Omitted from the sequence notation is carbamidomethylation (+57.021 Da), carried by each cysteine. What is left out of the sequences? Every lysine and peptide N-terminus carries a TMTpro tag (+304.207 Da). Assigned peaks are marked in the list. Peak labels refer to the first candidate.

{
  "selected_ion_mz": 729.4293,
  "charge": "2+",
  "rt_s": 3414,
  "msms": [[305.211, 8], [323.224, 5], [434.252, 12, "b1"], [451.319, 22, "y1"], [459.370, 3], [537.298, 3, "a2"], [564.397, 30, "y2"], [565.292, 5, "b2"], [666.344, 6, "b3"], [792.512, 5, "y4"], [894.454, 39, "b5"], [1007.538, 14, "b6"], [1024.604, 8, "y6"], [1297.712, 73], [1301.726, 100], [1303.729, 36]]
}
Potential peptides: {"EMTLDLK": "99%"}
Modified residues: only the fixed ones
Molecular formula: C52[13C]14H114N10[15N]4O19S
Theoretical neutral mass: 1456.8456 Da
Precursor mass error: -1.1 ppm
Share of listed intensity explained: 39%
Protein match: Transport and Golgi organization protein 1 homolog (MIA3, Q5JRA6)
Protein positions: 270-276
Taxon: Homo sapiens
Precursor neutral mass: 1456.844 Da
Residues the ladder does not order: L4-D5

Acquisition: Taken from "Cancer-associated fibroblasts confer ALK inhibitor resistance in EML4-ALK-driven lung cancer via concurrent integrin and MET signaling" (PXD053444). The sample material stems from Homo sapiens. Conditions of this sample: run type: fraction series; extract: whole proteome (no phospho-enrichment); tmt channels: vehicle (DMSO) or ALK inhibitor (AL1), monoculture or coculture with fibroblasts, 4 replicates each; fraction: 15. Protease used: trypsin. Tandem mass spectra were obtained on Q Exactive.